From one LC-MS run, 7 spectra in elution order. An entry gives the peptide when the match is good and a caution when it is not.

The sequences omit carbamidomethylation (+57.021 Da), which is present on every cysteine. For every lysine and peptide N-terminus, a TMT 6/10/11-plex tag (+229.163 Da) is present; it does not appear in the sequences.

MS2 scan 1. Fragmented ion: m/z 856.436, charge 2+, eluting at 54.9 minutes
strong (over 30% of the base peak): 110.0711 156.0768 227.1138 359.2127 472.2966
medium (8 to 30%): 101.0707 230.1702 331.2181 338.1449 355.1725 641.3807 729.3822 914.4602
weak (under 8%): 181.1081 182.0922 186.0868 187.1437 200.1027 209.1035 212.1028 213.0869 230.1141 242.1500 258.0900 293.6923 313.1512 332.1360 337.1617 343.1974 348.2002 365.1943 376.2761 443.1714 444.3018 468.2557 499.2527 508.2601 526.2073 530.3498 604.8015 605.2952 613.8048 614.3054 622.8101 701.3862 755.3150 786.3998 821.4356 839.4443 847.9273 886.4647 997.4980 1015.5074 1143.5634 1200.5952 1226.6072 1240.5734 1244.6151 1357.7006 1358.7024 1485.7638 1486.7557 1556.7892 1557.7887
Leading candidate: ELPCGQTQTIQAH
Probability: 0.99
Other contenders: n/a
Mods: only the fixed ones
Monoisotopic mass: 1710.8562 Da
Bonds covered: 11 of 12
Stretches of unproven order: P3-C4
Ion assignments: 101.0707 -> immonium Q | 110.0711 -> immonium H | 156.0768 -> y1 | 186.0868 -> GQ internal | 200.1027 -> QA internal | 209.1035 -> y2-H2O | 212.1028 -> QT-H2O internal | 227.1138 -> y2 | 230.1141 -> QT internal | 230.1702 -> tag ion | 242.1500 -> IQ internal | 258.0900 -> PC internal | 331.2181 -> a1 | 337.1617 -> y3-H2O | 338.1449 -> y3-NH3 | 343.1974 -> QTI internal | 355.1725 -> y3 | 359.2127 -> b1 | 443.1714 -> PCGQ internal | 444.3018 -> a2 | 468.2557 -> y4 | 472.2966 -> b2 | 701.3862 -> a4 | 729.3822 -> b4 | 786.3998 -> b5 | 847.9273 -> precursor-NH3++ | 886.4647 -> a6 | 914.4602 -> b6 | 997.4980 -> b7-H2O | 1015.5074 -> b7 | 1143.5634 -> b8 | 1226.6072 -> b9-H2O | 1240.5734 -> y11 | 1244.6151 -> b9 | 1357.7006 -> b10 | 1358.7024 -> b10 M+1 | 1485.7638 -> b11 | 1486.7557 -> b11 M+1 | 1556.7892 -> b12 | 1557.7887 -> b12 M+1

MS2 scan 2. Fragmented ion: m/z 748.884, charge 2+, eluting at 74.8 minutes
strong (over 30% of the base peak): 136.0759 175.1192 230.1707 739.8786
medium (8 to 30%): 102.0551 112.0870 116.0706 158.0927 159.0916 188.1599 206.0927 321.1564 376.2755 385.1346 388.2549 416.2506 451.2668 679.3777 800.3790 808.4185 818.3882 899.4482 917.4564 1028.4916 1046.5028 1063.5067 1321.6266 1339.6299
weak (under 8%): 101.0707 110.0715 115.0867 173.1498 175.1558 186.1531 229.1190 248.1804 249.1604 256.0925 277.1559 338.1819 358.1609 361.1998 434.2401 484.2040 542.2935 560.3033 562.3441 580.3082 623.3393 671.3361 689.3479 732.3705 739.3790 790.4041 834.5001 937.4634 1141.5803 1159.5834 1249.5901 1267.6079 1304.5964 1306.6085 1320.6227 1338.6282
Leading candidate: unidentified

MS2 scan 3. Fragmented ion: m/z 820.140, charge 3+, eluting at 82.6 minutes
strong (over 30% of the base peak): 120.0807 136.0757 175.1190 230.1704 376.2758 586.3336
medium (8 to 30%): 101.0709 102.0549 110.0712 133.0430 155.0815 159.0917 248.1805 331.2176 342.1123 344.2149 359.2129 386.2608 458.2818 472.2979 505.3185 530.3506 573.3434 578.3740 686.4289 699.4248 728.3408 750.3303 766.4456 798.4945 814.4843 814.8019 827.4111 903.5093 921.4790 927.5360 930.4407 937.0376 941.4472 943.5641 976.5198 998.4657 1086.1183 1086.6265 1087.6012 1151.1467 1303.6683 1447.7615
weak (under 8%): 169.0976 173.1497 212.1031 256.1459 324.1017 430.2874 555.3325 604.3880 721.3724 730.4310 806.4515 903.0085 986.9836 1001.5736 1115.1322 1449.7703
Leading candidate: EVQLVEFGGDLVKPGGSLR
Probability: 0.75
Other contenders: n/a
Ion assignments: 101.0709 -> immonium Q | 102.0549 -> immonium E | 120.0807 -> immonium F | 175.1190 -> y1 | 212.1031 -> PGG internal | 230.1704 -> tag ion | 331.2176 -> a1 | 359.2129 -> b1 | 430.2874 -> a2 | 458.2818 -> b2 | 472.2979 -> y7++ | 578.3740 -> y9++ | 699.4248 -> b4 | 766.4456 -> y13++ | 798.4945 -> b5 | 927.5360 -> b6 | 937.0376 -> b13++ | 1086.1183 -> b17++ | 1086.6265 -> b17++ M+1 | 1303.6683 -> b10

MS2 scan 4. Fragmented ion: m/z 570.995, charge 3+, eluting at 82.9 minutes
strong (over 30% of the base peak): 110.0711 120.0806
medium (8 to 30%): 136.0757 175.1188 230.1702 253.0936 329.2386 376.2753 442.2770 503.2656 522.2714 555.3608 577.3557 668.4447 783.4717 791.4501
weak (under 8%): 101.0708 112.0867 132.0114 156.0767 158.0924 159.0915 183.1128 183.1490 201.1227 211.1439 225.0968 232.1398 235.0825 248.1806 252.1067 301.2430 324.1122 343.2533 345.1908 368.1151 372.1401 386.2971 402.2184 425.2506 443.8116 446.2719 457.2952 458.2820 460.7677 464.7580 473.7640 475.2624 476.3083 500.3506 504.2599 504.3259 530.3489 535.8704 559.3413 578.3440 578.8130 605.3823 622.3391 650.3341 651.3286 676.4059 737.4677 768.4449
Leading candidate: VFTVDHN(deam)LLPIGR
Probability: 0.99
Other contenders: n/a
Mods: deamidation on N7
Monoisotopic mass: 1709.9667 Da
Bonds covered: 10 of 12
Stretches of unproven order: V4-D5, P10-I11
Ion assignments: 110.0711 -> immonium H | 112.0867 -> immonium R-NH3 | 120.0806 -> immonium F | 158.0924 -> y1-NH3 | 175.1188 -> y1 | 183.1128 -> TV-H2O internal | 183.1490 -> LP-CO internal | 201.1227 -> TV internal | 211.1439 -> LP internal | 225.0968 -> DH-CO internal | 230.1702 -> tag ion | 232.1398 -> y2 | 253.0936 -> DH internal | 301.2430 -> a1 | 329.2386 -> b1 | 425.2506 -> y4-NH3 | 442.2770 -> y4 | 460.7677 -> y8++ | 464.7580 -> b6++ | 476.3083 -> b2 | 522.2714 -> b7++ | 555.3608 -> y5 | 559.3413 -> b3-H2O | 577.3557 -> b3 | 578.8130 -> b8++ | 668.4447 -> y6 | 783.4717 -> y7 | 791.4501 -> b5

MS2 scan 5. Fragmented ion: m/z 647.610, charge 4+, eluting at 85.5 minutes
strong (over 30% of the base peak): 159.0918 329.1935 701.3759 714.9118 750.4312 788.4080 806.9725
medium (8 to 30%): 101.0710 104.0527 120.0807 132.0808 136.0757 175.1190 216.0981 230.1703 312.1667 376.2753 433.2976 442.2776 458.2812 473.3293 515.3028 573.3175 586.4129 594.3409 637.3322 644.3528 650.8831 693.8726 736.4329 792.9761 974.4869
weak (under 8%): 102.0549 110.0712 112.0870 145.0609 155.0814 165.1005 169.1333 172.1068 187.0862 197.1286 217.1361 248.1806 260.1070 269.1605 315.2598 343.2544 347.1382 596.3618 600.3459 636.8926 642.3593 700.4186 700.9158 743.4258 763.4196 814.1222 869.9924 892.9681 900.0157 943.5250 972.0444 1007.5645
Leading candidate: IDGPPPRPQLQALWSGAMIPGR picked at isotope +1
Probability: 0.99
Other contenders: n/a
Mods: only the fixed ones
Monoisotopic mass: 2585.4103 Da
Bonds covered: 15 of 21
Stretches of unproven order: P4-Q9, P20-G21
Ion assignments: 101.0710 -> immonium Q | 104.0527 -> immonium M | 112.0870 -> immonium R-NH3 | 145.0609 -> SG internal | 155.0814 -> GP internal | 159.0918 -> immonium W | 165.1005 -> y3++ | 175.1190 -> y1 | 216.0981 -> SGA internal | 230.1703 -> tag ion | 260.1070 -> GAM internal | 312.1667 -> y3-NH3 | 315.2598 -> a1 | 329.1935 -> y3 | 343.2544 -> b1 | 347.1382 -> SGAM internal | 442.2776 -> y4 | 458.2812 -> b2 | 515.3028 -> b3 | 573.3175 -> y5 | 594.3409 -> b9++ | 644.3528 -> y6 | 650.8831 -> b10++ | 701.3759 -> y7 | 714.9118 -> b11++ | 750.4312 -> b12++ | 788.4080 -> y8 | 806.9725 -> b13++ | 900.0157 -> b14++ | 943.5250 -> b15++ | 972.0444 -> b16++ | 974.4869 -> y9 | 1007.5645 -> b17++

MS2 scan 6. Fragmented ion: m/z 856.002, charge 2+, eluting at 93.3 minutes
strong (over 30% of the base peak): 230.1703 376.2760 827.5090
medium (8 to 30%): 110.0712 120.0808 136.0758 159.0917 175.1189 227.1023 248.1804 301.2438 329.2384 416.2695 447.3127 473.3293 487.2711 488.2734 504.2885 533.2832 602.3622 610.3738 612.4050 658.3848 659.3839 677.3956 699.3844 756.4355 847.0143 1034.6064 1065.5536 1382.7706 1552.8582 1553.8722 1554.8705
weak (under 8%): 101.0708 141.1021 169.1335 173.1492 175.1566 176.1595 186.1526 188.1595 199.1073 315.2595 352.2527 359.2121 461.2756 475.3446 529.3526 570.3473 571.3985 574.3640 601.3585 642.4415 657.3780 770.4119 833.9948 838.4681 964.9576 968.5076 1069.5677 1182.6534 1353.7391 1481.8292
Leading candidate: VSLLAAIDEATK and a sodium ion in place of a proton (+21.982 Da), position not fixed by the fragments
Probability: 0.90
Other contenders: n/a
Ion assignments: 230.1703 -> tag ion | 301.2438 -> a1 | 329.2384 -> b1 | 376.2760 -> y1 | 416.2695 -> b2 | 529.3526 -> b3 | 642.4415 -> b4 | 677.3956 -> y4 | 1034.6064 -> b8 | 1069.5677 -> y8 | 1182.6534 -> y9 | 1382.7706 -> y11

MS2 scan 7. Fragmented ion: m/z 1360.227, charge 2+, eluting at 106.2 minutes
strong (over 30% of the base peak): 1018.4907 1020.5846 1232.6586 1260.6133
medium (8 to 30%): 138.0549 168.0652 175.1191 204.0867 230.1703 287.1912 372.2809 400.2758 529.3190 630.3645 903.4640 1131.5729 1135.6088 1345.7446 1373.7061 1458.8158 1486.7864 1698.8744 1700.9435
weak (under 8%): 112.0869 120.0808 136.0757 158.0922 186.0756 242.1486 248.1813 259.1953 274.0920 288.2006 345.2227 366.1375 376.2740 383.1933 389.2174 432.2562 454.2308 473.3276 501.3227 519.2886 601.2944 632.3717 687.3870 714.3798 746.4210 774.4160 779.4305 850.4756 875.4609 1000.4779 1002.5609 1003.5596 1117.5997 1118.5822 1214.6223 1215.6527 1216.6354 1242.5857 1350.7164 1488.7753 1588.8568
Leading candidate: GIETGSEDLEILPN(deam)GLAFISSGLR picked at isotope +1
Probability: 0.90
Other contenders: n/a
Mods: deamidation on N14
Monoisotopic mass: 2717.4326 Da
Bonds covered: 22 of 23
Stretches of unproven order: G15-L16
Ion assignments: 112.0869 -> immonium R-NH3 | 120.0808 -> immonium F | 158.0922 -> y1-NH3 | 175.1191 -> y1 | 230.1703 -> tag ion | 242.1486 -> GLA internal | 259.1953 -> a1 | 287.1912 -> b1 | 288.2006 -> y2 | 345.2227 -> y3 | 372.2809 -> a2 | 383.1933 -> LPN(deam)G internal | 389.2174 -> GLAF internal | 400.2758 -> b2 | 432.2562 -> y4 | 454.2308 -> PN(deam)GLA internal | 501.3227 -> a3 | 519.2886 -> y5 | 529.3190 -> b3 | 601.2944 -> PN(deam)GLAF internal | 630.3645 -> b4 | 632.3717 -> y6 | 687.3870 -> b5 | 746.4210 -> a6 | 774.4160 -> b6 | 779.4305 -> y7 | 850.4756 -> y8 | 875.4609 -> a7 | 903.4640 -> b7 | 1000.4779 -> b8-H2O | 1002.5609 -> y10-H2O | 1003.5596 -> y10-NH3 | 1018.4907 -> b8 | 1020.5846 -> y10 | 1117.5997 -> y11-H2O | 1118.5822 -> y11-NH3 | 1131.5729 -> b9 | 1135.6088 -> y11 | 1215.6527 -> y12-NH3 | 1216.6354 -> y23++ | 1232.6586 -> y12 | 1242.5857 -> b10-H2O | 1260.6133 -> b10 | 1345.7446 -> y13 | 1350.7164 -> precursor-H2O++ | 1373.7061 -> b11 | 1458.8158 -> y14 | 1486.7864 -> b12 | 1698.8744 -> b14 | 1700.9435 -> y16

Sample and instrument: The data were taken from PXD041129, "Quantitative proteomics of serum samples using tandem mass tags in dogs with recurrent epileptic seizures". This sample is of Canis lupus origin. Conditions of this sample: material: serum. Protein digestion was performed with trypsin. Instrument = Q Exactive.